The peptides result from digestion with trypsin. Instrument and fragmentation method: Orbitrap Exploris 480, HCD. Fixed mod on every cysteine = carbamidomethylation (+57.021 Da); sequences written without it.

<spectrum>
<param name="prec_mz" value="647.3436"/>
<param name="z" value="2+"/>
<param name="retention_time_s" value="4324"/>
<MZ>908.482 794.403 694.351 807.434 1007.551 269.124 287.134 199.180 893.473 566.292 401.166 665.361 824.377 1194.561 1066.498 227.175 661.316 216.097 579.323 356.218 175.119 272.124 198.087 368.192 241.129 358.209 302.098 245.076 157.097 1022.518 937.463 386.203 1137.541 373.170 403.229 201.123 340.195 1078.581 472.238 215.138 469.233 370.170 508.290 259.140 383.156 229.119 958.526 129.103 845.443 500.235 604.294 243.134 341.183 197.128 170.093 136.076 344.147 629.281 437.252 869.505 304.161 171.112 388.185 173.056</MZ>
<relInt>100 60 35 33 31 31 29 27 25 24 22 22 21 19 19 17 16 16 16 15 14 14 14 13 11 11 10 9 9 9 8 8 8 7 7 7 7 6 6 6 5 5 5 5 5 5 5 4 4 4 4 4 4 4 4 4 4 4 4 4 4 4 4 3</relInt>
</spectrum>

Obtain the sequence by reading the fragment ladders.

The 2+ precursor at m/z 647.3436 corresponds to a neutral mass of 1292.673 Da.

In the y series, reading runs from the C-terminus and begins at water plus a proton (19.018):
y1 175.119: +156.101 = R
y3 437.252: +262.133 = a gap (could be V + Y, in either order)
y4 508.290: +71.038 = A
y5 579.323: +71.033 = A
y6 694.351: +115.028 = D
y7 807.434: +113.083 = L/I
y8 908.482: +101.048 = T
y9 1007.551: +99.069 = V
y10 1078.581: +71.030 = A
Between the last y ion and the whole peptide (MH+): 215.10 = a gap (could be N + T, or Q + S, in either order)

For the b series, read from the N-terminus and start from a proton (1.007):
b 216.097: +215.090 = a gap (could be N + T, or Q + S, in either order)
b 287.134: +71.037 = A
b 386.203: +99.069 = V

The steps fix <215.090>AVTLDAA<262.133>R, where a mass stands for residues that they leave open. L stands for leucine or isoleucine, which have the same mass.

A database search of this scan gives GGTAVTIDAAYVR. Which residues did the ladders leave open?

Gap 215.090 -> GGT (215.091)
Gap 262.133 -> YV (262.132)
The whole peptide comes to 1292.672 Da, against 1292.673 measured.

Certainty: secure, 99%
What each peak is: 136.076: Imm-Y, 171.112: int. AV, 175.119: y1+, 197.128: int. TI-H2O, 198.087: b3-H2O+, 201.123: int. VT, 215.138: int. TI, 216.097: b3+, 229.119: int. ID, 259.140: a4+, 269.124: b4-H2O+, 287.134: b4+, 358.209: a5+, 368.192: b5-H2O+, 386.203: b5+, 437.252: y3+, 508.290: y4+, 579.323: y5+, 694.351: y6+, 807.434: y7+, 908.482: y8+, 1007.551: y9+, 1078.581: y10+
Further peaks fit a co-eluting peptide: VGDEVEVYVER/2 at m/z 647.32, with 157.097: b2+, 272.124: b3+, 304.161: y2+, 401.166: b4+, 403.229: y3+, 500.235: b5+, 566.292: y4+, 629.281: b6+, 665.361: y5+, 794.403: y6+, 893.473: y7+, 1022.518: y8+, 1137.541: y9+, 1194.561: y10+